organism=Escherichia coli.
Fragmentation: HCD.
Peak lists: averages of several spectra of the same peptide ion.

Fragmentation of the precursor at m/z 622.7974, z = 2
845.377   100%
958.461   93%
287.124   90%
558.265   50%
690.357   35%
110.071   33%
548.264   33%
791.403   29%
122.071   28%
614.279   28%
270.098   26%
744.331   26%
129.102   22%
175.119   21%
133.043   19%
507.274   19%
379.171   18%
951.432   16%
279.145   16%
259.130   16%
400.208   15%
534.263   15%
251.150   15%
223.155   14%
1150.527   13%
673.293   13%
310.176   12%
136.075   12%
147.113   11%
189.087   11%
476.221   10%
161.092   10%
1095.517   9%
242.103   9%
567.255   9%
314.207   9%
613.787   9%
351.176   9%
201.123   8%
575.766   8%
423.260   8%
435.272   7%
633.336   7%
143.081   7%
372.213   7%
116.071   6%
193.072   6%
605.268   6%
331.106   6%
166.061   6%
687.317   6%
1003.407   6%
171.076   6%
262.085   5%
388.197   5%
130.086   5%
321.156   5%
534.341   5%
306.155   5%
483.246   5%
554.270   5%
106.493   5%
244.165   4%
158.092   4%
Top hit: KLN[Deamidated]MMNAEHR
Estimated probability: 55%
Not ruled out: KLNMMN[Deamidated]AEHR (confidence 30%)
The doubt is over which residue is modified.
Protein: Probable Fe(2+)-trafficking protein (yggX, P0A8P3) | Organism: Escherichia coli
Annotation, assuming the first: [(110.071, "immonium H"), (158.092, "y1-NH3"), (175.119, "y1"), (379.171, "y6^2+"), (613.787, "precursor-H2O^2+"), (614.279, "precursor-NH3^2+"), (1003.407, "y8")]